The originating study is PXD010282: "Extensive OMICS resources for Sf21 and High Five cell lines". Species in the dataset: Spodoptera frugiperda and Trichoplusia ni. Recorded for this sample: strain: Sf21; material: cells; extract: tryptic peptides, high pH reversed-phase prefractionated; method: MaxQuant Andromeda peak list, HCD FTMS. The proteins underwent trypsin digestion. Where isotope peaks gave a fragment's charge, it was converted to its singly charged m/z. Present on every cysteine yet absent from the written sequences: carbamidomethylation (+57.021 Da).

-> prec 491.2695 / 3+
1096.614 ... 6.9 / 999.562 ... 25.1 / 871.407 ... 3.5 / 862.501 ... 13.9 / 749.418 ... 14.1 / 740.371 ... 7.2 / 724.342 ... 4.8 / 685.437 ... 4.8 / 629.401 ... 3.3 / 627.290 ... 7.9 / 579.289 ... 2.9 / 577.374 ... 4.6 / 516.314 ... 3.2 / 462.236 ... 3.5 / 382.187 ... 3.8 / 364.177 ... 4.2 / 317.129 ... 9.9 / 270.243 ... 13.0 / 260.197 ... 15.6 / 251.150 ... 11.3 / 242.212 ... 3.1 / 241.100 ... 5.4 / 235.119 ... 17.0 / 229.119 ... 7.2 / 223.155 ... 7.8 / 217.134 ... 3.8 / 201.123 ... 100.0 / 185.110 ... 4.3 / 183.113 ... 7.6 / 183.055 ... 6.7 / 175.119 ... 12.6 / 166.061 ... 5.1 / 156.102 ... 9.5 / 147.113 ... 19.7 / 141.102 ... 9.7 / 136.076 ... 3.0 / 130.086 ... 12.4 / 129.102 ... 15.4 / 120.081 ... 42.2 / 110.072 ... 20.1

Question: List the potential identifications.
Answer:
1) DIFPHLGDGFILK, probability 99%

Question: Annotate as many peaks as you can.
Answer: 110.072 (imm(H)); 120.081 (imm(F)); 129.102 (y1-18); 130.086 (y1-17); 147.113 (y1); 201.123 (a2); 223.155 (HL-28 internal); 229.119 (b2); 235.119 (PH internal); 251.150 (HL internal); 260.197 (y2); 382.187 (FPH internal); 577.374 (y5); 749.418 (y7); 862.501 (y8); 999.562 (y9); 1096.614 (y10)

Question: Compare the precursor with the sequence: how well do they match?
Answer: The calculated m/z equals 491.2696; accordingly, the error equals -0.3 ppm.

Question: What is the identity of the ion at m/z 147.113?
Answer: The annotation at m/z 147.113 is y1, which stands for the last residue (K), charge 1+.

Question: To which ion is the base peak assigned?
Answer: The identity of the m/z 201.123 peak is a2: the first 2 residues (DI), charge 1+, minus CO.